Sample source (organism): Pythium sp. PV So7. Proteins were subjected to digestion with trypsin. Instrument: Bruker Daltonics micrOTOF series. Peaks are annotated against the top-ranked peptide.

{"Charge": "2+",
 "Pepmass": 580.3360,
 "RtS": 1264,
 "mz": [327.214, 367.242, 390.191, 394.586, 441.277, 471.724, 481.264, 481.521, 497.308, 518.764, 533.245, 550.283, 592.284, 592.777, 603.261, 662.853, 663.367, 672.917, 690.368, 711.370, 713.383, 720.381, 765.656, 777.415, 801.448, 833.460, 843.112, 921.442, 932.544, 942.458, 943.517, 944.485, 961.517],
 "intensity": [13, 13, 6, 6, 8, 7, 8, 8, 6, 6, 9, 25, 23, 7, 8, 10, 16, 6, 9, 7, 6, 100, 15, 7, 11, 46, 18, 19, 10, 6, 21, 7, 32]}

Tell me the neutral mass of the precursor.
1158.657 Da, i.e. (m/z − 1.00728) × 2.

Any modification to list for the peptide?
No, nothing to report.

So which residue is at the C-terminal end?
That is arginine (R).

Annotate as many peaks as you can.
550.283,y5
663.367,y6
720.381,y7
833.460,y8
961.517,y9
481.264,y9^2+
497.308,b5
533.245,y5-NH3
944.485,y9-NH3

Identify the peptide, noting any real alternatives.
VVQIGINGFGR (confidence 0.99)